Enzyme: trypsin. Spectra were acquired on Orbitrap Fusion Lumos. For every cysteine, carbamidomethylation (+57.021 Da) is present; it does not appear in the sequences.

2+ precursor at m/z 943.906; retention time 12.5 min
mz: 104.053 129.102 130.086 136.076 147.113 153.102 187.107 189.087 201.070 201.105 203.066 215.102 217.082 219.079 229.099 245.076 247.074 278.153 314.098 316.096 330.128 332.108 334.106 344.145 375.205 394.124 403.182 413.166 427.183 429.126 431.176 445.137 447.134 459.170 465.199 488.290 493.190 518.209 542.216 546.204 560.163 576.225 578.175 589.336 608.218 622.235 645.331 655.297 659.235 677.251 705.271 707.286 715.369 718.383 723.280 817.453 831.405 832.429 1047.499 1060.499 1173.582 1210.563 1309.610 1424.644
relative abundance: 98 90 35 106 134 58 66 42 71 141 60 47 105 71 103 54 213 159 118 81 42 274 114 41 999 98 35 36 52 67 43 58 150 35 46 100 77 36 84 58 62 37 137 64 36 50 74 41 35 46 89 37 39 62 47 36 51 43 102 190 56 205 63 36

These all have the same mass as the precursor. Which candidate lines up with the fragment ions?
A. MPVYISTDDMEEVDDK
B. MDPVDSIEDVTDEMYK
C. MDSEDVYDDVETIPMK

The peptide is MDSEDVYDDVETIPMK (C). Matched b and y fragment ions: 2 for A, 2 for B and 12 for C.

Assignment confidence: almost certain
Peak annotations: y1 147.113 | y2 278.153 | y3 375.205 | y4 488.290 | y5 589.336 | y6 718.383 | y7 817.453 | y9 1047.499 | y10 1210.563 | b2 247.074 | b3 334.106 | b5 578.175 | y1-H2O 129.102 | y1-NH3 130.086 | b3-H2O 316.096 | b4-H2O 445.137 | b5-H2O 560.163 | b6-H2O 659.235 | a2 219.079 | internal-DV-CO 187.107 | internal-SE-CO 189.087 | internal-PM-CO 201.105 | internal-DS 203.066 | internal-DV 215.102 | internal-SE 217.082 | internal-PM 229.099 | internal-ED 245.076 | internal-DSE-H2O 314.098 | internal-DDV 330.128 | internal-DSE 332.108 | internal-EDV 344.145 | internal-YDD 394.124 | internal-SEDV 431.176 | internal-DSED 447.134 | internal-DDVE 459.170 | internal-DVYD 493.190 | Imm-M 104.053 | Imm-Y 136.076